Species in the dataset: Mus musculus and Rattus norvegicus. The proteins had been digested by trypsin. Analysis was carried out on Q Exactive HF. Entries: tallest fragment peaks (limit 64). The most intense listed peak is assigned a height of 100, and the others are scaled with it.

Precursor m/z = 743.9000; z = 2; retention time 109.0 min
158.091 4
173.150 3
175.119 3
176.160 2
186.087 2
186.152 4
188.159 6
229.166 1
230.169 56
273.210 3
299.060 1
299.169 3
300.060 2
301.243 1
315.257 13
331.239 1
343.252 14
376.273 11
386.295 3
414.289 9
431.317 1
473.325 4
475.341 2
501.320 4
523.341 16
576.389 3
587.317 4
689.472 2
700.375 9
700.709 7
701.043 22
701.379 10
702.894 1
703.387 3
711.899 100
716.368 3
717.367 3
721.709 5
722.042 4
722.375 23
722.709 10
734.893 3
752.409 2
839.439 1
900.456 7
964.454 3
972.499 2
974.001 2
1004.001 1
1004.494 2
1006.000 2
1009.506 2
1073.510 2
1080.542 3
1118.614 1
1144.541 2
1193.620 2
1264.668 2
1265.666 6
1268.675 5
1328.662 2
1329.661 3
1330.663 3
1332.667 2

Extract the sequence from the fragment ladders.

Since the precursor at m/z 743.9000 has charge 2+, its neutral mass is 1485.785 Da.

Here is the y series, read from the C-terminus and starting from water plus a proton (19.018):
y1 376.273: +357.255 = K(+229.16)
y2 523.341: +147.068 = F
y4 752.409: +229.068 = tentatively D + N, order unknown
y5 839.439: +87.030 = S
y7 1073.510: +234.071 = tentatively M(+15.99) + S, order unknown
y8 1144.541: +71.031 = A
From the last y ion to the whole peptide (MH+): 342.25 = L/I with the terminal +229.16

From the N-terminus, the b series, with one proton (1.007) as its origin:
b1 343.252: +342.245 = L/I with the terminal +229.16
b2 414.289: +71.037 = A
b3 501.320: +87.031 = S
b 964.454: +463.134 = a gap, left open
Step from the final b ion to the whole peptide (MH+ - H2O): 504.33 = tentatively F + K(+229.16), order unknown

Between the cleavages of b 501.320 and y 839.439, by the precursor mass: 147.04 = M(+15.99)

Combined: [TMT6plex]-LASM[Oxidation]S(229.068 Da)FK[TMT6plex]. These steps give only the mass of each gap. L stands for leucine or isoleucine, which have the same mass.

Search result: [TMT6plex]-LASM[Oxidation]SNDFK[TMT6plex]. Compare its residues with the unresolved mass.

ND weighs 229.070, for the gap of 229.068.
Whole peptide: calculated 1485.790 Da, measured 1485.785.

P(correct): 0.99
Peak identities: {"230.169": "tag ion", "315.257": "a1", "343.252": "b1", "376.273": "y1", "386.295": "a2", "414.289": "b2", "473.325": "a3", "501.320": "b3", "523.341": "y2", "711.899": "parent-CH4SO 2+", "734.893": "parent-H2O 2+", "752.409": "y4", "839.439": "y5", "900.456": "b7-CH4SO", "964.454": "b7", "1009.506": "y7-CH4SO", "1073.510": "y7", "1080.542": "y8-CH4SO", "1144.541": "y8"}